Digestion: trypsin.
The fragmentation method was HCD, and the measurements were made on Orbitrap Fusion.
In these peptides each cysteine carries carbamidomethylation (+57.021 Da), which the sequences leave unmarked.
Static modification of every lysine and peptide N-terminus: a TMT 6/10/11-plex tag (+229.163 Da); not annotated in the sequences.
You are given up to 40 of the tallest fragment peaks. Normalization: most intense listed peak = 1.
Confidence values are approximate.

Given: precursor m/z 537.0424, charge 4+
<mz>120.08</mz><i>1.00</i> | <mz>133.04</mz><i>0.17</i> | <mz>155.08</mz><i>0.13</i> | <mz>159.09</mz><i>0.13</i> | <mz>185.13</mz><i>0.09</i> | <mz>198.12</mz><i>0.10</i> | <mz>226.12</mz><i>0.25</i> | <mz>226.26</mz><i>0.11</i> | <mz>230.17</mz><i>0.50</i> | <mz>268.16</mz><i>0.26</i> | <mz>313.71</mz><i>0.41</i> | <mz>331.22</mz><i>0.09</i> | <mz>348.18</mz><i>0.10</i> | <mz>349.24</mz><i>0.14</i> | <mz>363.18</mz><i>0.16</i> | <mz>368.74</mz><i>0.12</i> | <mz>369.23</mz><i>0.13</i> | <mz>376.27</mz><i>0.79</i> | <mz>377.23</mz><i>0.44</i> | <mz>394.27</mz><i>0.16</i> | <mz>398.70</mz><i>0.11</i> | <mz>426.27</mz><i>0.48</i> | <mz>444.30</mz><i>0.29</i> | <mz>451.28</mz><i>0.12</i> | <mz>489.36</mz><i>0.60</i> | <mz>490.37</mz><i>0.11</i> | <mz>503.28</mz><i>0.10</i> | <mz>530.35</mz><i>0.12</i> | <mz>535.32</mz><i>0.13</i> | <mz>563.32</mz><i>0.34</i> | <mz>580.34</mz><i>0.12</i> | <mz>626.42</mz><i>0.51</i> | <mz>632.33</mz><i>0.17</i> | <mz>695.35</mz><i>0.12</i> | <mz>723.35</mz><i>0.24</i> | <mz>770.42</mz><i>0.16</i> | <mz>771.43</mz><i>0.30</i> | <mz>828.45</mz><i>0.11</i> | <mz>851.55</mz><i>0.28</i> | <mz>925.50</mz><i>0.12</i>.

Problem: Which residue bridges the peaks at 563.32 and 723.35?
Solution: The difference is 160.03, which corresponds to cysteine (C) with carbamidomethylation, residue mass 160.03.

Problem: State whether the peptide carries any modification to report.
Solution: None.

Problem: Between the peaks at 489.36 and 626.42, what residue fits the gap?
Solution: Difference 137.06, in line with histidine (H) (residue mass 137.06).

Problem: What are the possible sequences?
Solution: {"FWCQQLAMPQHIK": 0.99}

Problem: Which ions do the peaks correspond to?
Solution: y1 +K at 376.27 | y2 +I at 489.36 | y3 +H at 626.42 | y3 2+ at 313.71 | y5 2+ +PQ at 426.27 | b1 +F at 377.23 | b2 +W at 563.32 | b3 +C at 723.35 | y4-NH3 2+ at 369.23 | a1 at 349.24 | a2 at 535.32 | a3 at 695.35 | internal LA at 185.13 | internal PQ-CO at 198.12 | internal PQ at 226.12 | internal PQH at 363.18 | Imm-F at 120.08 | Imm-C(cam) at 133.04 | Imm-W at 159.09 | whole tag at 230.17

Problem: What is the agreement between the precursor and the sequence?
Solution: Calculated m/z: 537.0430; error: -1.1 ppm.

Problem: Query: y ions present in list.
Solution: y1, y2, y3 and y5.

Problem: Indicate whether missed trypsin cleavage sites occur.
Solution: None.